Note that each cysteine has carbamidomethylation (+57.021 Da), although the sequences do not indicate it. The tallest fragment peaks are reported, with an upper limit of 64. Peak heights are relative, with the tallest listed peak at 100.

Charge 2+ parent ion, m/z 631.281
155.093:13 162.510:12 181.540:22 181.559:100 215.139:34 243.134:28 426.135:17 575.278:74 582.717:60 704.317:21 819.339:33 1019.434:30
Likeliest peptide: ELAEDEPSTDR
Reliability: fairly confident
PTMs: none | Elemental formula: C50H80N14O24 | Calculated monoisotopic mass: 1260.5470 Da | Matched intensity: 49% | Bonds covered: 4 of 10 | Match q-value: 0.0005 | Organism: Mus musculus | Measured neutral mass: 1260.547 Da | Order not fixed by the main ion series: E1-L2, A3-E4, P7-R11
Fragment ions:
y5: 575.278
a2: 215.139
y7: 819.339
y9: 1019.434
b2: 243.134
y6: 704.317

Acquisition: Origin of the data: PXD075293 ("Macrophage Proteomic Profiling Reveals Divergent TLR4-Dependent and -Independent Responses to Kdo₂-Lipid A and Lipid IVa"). The sample under study is from Mus musculus. Recorded for this sample: strain: immortalized bone-marrow-derived macrophages (iBMDM); material: cells; genotype: AOAH knockout; treatment: Pam3CSK4 priming then transfected Kdo2-lipid A (double stimulation); time: 6 h priming then 24 h transfection. The digest was prepared with trypsin. Acquisition details: instrument LTQ Orbitrap Elite, fragmentation HCD.